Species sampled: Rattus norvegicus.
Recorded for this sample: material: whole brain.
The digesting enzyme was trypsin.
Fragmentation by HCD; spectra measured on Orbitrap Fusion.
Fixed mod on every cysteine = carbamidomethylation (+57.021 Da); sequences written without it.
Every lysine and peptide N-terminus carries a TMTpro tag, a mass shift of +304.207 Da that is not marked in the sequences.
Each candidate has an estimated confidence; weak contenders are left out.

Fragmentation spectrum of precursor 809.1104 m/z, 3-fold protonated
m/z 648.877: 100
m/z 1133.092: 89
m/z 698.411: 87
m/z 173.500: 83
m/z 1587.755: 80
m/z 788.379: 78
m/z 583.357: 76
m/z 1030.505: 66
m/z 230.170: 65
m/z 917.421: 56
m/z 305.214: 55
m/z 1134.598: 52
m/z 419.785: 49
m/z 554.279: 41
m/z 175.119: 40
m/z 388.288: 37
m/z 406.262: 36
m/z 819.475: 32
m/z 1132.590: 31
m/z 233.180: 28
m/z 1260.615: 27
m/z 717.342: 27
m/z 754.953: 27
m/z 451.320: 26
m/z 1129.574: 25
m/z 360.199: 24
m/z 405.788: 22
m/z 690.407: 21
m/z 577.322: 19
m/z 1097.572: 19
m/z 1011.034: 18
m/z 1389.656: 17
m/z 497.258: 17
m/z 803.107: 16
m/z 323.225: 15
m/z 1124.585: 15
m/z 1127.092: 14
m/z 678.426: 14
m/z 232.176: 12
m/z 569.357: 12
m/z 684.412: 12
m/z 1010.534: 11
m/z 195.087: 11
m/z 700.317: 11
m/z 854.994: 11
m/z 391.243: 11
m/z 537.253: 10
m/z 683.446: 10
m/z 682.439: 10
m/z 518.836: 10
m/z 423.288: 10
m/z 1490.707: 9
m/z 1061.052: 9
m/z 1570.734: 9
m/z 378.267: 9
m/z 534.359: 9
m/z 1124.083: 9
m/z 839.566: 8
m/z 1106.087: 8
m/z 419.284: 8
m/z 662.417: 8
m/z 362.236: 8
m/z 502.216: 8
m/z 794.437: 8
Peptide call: TKPTEMVIEAYGHGQR
P(correct): 99%
Mods: only the fixed ones; Monoisotopic mass: 2424.3081 Da; Precursor error: +0.5 ppm; Matched intensity: 60%; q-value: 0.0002; From protein: Pyridoxal phosphate homeostasis protein (Plpbp, A0ABK0LN13); Species: Rattus norvegicus; Order not shown by the fragments: G14-Q15
Fragment ions:
mz,ion
175.119,y1
360.199,y3
497.258,y4
554.279,y5
717.342,y6
788.379,y7
917.421,y8
1030.505,y9
1129.574,y10
1260.615,y11
1389.656,y12
1490.707,y13
1587.755,y14
1010.534,y15^2
406.262,b1
419.785,b2^2
518.836,b4^2
583.357,b5^2
648.877,b6^2
698.411,b7^2
754.953,b8^2
819.475,b9^2
854.994,b10^2
537.253,y5-NH3
700.317,y6-NH3
1570.734,y14-NH3
378.267,a1
803.107,parent-H2O^3
195.087,int GH
305.214,whole tag
1011.034,y15^2 13C